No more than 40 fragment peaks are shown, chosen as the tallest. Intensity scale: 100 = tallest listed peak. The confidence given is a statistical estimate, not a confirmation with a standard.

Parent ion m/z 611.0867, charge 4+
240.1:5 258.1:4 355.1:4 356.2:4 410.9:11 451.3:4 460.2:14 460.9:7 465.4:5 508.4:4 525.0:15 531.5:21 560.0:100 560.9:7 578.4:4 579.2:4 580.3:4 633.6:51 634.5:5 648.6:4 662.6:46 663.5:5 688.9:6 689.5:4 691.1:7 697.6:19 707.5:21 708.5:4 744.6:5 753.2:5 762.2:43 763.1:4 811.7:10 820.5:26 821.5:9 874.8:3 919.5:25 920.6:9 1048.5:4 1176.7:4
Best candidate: (+304.21)-C(+57.02)LELVEQFGPDELRK(+304.21) (prob. 0.99)
Molecular formula: C94[13C]14H177N27[15N]2O32S
Bond coverage: 10 of 14
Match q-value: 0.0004
From protein: FAST kinase domain-containing protein 4 (Tbrg4, Q5M9G9)
Protein positions: 244-258
Measured neutral mass: 2440.318 Da
Annotation: y7^2 = 560.0 | y8^2 = 633.6 | b8^2 = 662.6 | y10^2 = 762.2 | b4 = 820.5 | b5 = 919.5 | y6^2 = 531.5 | b3 = 707.5 | y9^2 = 697.6 | b6^2 = 525.0 | b4^2 = 410.9 | y11^2 = 811.7 | b5 M+1 = 920.6 | b4 M+1 = 821.5 | b9^2 = 691.1 | b1 = 465.4 | b3 M+1 = 708.5 | b7 = 1176.7 | y12^3 = 579.2 | y1 = 451.3 | b6 = 1048.5 | b3-18 = 689.5 | b2 = 578.4 | y10^3 = 508.4

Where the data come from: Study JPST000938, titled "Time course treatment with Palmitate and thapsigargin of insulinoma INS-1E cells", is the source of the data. Species sampled: Rattus rattus. Recorded for this sample: material: INS-1E insulinoma cells; strain: INS-1E. Digestion of the proteins employed trypsin. Measured on LTQ Orbitrap Velos (CID). Low-resolution MS/MS; allow 0.5 m/z on fragment masses.